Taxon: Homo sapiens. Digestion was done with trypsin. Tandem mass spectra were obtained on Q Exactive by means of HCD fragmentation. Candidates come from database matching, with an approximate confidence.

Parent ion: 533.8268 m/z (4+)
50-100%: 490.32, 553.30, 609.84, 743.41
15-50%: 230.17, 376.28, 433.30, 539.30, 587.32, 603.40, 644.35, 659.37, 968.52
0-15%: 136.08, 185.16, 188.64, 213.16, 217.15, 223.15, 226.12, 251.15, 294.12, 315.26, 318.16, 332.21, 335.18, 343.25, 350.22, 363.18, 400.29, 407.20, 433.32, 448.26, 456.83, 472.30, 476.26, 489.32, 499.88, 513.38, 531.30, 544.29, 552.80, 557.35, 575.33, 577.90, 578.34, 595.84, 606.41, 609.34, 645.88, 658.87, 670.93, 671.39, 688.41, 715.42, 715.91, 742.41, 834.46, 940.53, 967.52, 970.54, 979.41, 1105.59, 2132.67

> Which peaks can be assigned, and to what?
376.28: y1; 188.64: y1(2+); 433.30: y2; 217.15: y2(2+); 490.32: y3; 603.40: y4; 448.26: y15(4+); 343.25: b1; 472.30: b2; 587.32: b3; 644.35: b4; 743.41: b5; 968.52: b7; 1105.59: b8; 553.30: b8(2+); 609.84: b9(2+); 659.37: b10(2+); 715.91: b11(2+); 544.29: b8-H2O(2+); 315.26: a1; 715.42: a5; 940.53: a7; 185.16: int. LV-CO; 213.16: int. LV; 223.15: int. HL-CO; 226.12: int. PQ; 251.15: int. HL; 350.22: int. HLV; 363.18: int. PQH; 476.26: int. PQHL; 575.33: int. PQHLV; 688.41: int. PQHLVL; 230.17: tag ion

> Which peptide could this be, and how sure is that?
[TMT6plex]-IEDGVPQHLVLVLGGK[TMT6plex], probability 0.99